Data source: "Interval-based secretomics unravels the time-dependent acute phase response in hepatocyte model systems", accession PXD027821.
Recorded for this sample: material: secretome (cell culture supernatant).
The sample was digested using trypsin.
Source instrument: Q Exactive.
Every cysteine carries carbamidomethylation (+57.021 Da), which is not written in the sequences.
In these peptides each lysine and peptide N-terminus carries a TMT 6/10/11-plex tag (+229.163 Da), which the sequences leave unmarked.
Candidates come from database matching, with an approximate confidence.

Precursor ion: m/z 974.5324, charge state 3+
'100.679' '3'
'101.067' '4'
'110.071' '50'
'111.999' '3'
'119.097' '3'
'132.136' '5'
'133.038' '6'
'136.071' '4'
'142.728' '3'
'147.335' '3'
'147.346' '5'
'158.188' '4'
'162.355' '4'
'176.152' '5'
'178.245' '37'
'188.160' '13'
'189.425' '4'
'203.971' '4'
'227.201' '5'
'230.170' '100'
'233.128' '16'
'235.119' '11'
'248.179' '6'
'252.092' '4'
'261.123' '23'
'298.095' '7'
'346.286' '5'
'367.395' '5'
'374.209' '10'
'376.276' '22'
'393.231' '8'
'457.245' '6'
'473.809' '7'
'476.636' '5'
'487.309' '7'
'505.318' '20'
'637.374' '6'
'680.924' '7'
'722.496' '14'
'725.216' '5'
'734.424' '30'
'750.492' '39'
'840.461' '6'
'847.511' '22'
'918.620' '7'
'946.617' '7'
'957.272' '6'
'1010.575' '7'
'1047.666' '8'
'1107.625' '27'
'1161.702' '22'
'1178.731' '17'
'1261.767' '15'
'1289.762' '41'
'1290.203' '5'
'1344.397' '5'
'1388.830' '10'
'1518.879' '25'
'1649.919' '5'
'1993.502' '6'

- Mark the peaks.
  376.276 -> y1; 505.318 -> y2; 734.424 -> y4; 847.511 -> y5; 1010.575 -> y6; 1107.625 -> y7; 393.231 -> b1; 750.492 -> b2; 946.617 -> b4; 473.809 -> b4++; 1047.666 -> b5; 1161.702 -> b6; 1289.762 -> b7; 1388.830 -> b8; 487.309 -> y2-H2O; 722.496 -> a2; 918.620 -> a4; 1261.767 -> a7; 233.128 -> int PY-CO; 235.119 -> int HP; 261.123 -> int PY; 298.095 -> int CH; 374.209 -> int PYL; 110.071 -> immonium H; 230.170 -> intact tag

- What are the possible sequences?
  YKPVTNQVECHPYLTQEK (99%)